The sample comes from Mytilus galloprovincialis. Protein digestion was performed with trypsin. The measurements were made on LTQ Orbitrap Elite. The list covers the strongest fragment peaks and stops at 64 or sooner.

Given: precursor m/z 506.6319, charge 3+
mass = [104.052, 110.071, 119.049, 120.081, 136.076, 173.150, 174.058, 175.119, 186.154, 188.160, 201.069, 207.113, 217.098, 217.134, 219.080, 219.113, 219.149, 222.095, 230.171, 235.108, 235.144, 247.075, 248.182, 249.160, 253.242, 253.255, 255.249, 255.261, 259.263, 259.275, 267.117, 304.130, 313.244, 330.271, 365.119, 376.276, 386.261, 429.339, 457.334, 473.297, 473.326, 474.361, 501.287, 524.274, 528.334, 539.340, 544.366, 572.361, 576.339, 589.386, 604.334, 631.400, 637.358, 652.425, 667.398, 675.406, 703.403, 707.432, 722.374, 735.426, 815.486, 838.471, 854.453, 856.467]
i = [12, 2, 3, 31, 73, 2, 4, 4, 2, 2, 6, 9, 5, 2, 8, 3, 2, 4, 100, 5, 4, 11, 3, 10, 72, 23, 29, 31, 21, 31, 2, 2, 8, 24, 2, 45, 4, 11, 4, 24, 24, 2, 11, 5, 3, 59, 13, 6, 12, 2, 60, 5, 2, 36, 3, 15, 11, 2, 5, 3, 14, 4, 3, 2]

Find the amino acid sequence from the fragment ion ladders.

The uncharged mass of the precursor at m/z 506.6319 (3+) is 1516.874 Da.

The y-ion series, read from the C-terminus, with a start of 19.018 (water plus a proton):
y1 376.276: +357.258 = K(+229.16)
y2 539.340: +163.064 = Y
y3 652.425: +113.085 = L/I
y4 815.486: +163.061 = Y
MH+ exceeds the last y ion by 702.40, corresponding to a gap, not read here

From a start of one proton (1.007), the b ions read from the N-terminal end:
b2 247.075: +246.068 = a mass that would fit D + M
b3 604.334: +357.259 = K(+229.16)
b4 703.403: +99.069 = V

So far the sequence reads [gap 246.068]K[+229.1629]VYLYK[+229.1629], with masses in place of the unread parts. Any L could be I.

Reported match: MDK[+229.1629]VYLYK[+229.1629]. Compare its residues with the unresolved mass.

246.068: MD, 246.067 by calculation
Its calculated mass is 1516.873 Da, and the precursor gives 1516.874.

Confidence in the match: high, 99%
Explained peaks:
- 230.171: intact tag
- 136.076: imm(Y)
- 604.334: b_3
- 539.340: y_2
- 376.276: y_1
- 652.425: y_3
- 675.406: a_4
- 815.486: y_4
- 576.339: a_3
- 104.052: imm(M)
- 247.075: b_2
- 703.403: b_4
- 219.080: a_2
- 572.361: internal DK[+229.1629]V
- 735.426: internal DK[+229.1629]VY